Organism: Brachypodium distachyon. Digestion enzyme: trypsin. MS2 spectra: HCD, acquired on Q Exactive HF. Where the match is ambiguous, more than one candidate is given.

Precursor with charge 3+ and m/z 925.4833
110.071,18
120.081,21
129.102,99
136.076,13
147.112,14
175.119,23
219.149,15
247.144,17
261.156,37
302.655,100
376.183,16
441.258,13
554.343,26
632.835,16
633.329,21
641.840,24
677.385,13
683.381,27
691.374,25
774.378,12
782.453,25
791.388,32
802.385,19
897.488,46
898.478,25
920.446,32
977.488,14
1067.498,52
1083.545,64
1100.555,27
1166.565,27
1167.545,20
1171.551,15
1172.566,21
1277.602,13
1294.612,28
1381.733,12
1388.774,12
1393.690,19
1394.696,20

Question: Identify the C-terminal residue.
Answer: That is lysine (K).

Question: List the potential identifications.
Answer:
* RGQVLEVDGEKAVVQVFEGTSGIDNK [almost certain, 99%]

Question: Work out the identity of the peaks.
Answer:
immonium F	120.08
y1-H2O	129.10
y1	147.11
internal VF-CO	219.15
internal VF	247.14
y2	261.16
y3	376.18
b4	441.26
b5	554.34
b12-H2O(2+)	632.84
y6	633.33
b12(2+)	641.84
b6	683.38
b13(2+)	691.37
b7	782.45
y8	791.39
b8	897.49
y9	920.45
y10	1067.50
b10	1083.55
y11	1166.57
y12-NH3	1277.60
y12	1294.61
b13	1381.73
y13	1393.69
y13 M+1	1394.70

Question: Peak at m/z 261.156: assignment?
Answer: m/z 261.156 is labelled y2, which refers to the last 2 residues (NK), charge 1+.